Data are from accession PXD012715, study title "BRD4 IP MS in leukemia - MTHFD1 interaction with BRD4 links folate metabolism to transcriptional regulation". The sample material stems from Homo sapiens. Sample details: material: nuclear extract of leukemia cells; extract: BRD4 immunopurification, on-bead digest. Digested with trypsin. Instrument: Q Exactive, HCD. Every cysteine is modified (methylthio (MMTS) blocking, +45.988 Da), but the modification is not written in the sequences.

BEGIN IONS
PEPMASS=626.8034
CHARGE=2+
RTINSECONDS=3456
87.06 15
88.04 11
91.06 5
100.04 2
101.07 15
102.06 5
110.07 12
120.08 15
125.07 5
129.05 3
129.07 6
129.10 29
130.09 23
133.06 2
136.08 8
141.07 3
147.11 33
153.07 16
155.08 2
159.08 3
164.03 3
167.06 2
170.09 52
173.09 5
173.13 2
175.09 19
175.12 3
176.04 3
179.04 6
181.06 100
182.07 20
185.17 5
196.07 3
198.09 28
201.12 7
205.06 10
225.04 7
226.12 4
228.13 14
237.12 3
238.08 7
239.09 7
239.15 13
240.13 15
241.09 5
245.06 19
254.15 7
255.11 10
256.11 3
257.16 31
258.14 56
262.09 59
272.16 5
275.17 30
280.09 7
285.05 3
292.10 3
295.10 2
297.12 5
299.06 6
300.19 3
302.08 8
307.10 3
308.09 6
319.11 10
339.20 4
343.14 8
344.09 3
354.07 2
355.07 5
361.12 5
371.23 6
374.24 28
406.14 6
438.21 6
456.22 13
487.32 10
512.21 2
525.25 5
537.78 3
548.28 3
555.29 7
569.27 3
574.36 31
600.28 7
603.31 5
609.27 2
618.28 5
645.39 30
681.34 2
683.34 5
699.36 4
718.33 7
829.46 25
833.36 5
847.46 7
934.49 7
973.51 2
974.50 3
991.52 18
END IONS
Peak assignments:
147.11 y1 +K
275.17 y2 +Q
374.24 y3 +V
487.32 y4 +L
574.36 y5 +S
645.39 y6 +A
847.46 y7 +W(ox)
934.49 y8 +S
991.52 y9 +G
262.09 b2 +NM(ox)
319.11 b3 +G
406.14 b4 +S
129.10 y1-H2O
130.09 y1-NH3
257.16 y2-H2O
258.14 y2-NH3
829.46 y7-H2O
973.51 y9-H2O
974.50 y9-NH3
198.09 b2-CH4SO
245.06 b2-NH3
255.11 b3-CH4SO
302.08 b3-NH3
87.06 a1
618.28 parent-NH3^2
254.15 int ASL-H2O
272.16 int ASL
292.10 int M(ox)GS
300.19 int SLV
371.23 int ASLV
101.07 immonium Q
Match: NM(ox)GSW(ox)ASLVQK
Confidence: probable, 90%
PTMs: oxidation on M2 and oxidation on W5
Elemental formula: C53H85N15O18S
Monoisotopic mass: 1251.5918 Da
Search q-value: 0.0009
Protein: Bromodomain-containing protein 4 (BRD4, O60885)
Location: 1198-1208
Order not fixed by the main ion series: N1-M2